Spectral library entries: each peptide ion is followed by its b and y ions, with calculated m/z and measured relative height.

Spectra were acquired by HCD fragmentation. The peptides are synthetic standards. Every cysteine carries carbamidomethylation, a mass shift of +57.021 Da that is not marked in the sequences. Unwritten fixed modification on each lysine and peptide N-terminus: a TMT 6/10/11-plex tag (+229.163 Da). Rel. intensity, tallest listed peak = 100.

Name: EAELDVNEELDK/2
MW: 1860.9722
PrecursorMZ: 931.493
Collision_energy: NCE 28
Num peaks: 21
359.213 29 b1
376.276 100 y1
430.250 15 b2
491.303 14 y2
559.292 32 b3
604.387 15 y3
672.377 16 b4
733.429 13 y4
787.404 56 b5
862.472 6 y5
886.472 16 b6
976.515 12 y6
1000.515 6 b7
1075.583 23 y7
1129.557 7 b8
1190.610 9 y8
1258.600 7 b9
1303.694 4 y9
1371.684 3 b10
1486.711 11 b11
1503.774 3 y11

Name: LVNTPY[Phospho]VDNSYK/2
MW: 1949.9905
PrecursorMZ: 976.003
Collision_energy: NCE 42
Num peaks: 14
343.254 100 b1
376.276 43 y1
442.323 43 b2
539.339 18 y2
556.366 46 b3
626.371 13 y3
647.800 1 y8^2+
657.413 16 b4
740.414 22 y4
855.441 8 y5
954.509 5 y6
997.496 1 b6
1211.591 1 b8
1294.592 3 y8

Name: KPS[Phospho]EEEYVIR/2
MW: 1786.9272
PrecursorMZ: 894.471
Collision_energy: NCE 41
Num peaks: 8
175.119 100 y1
288.203 15 y2
387.271 12 y3
550.335 51 y4
587.428 90 b1
679.377 28 y5
808.420 15 y6
937.463 6 y7